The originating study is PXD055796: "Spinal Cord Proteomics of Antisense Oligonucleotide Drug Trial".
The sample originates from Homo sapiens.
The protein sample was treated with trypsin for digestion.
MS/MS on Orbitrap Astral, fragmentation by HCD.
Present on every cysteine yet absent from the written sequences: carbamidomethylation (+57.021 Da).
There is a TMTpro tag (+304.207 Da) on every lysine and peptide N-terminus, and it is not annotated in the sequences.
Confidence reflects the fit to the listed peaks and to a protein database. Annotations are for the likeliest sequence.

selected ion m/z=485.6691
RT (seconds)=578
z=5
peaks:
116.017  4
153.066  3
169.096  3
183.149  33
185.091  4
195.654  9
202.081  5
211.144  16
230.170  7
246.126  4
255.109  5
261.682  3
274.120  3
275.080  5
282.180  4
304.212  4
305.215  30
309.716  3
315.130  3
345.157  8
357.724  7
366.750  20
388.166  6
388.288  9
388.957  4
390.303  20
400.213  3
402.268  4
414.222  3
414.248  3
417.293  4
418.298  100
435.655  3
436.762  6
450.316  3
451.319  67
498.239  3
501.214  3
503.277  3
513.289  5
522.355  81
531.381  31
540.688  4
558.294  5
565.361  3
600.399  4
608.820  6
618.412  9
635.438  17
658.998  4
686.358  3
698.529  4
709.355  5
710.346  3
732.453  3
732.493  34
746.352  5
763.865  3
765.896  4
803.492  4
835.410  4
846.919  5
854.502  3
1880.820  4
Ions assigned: nothing assigned
Best candidate: no peptide assigned
Observed mass: 2423.309 Da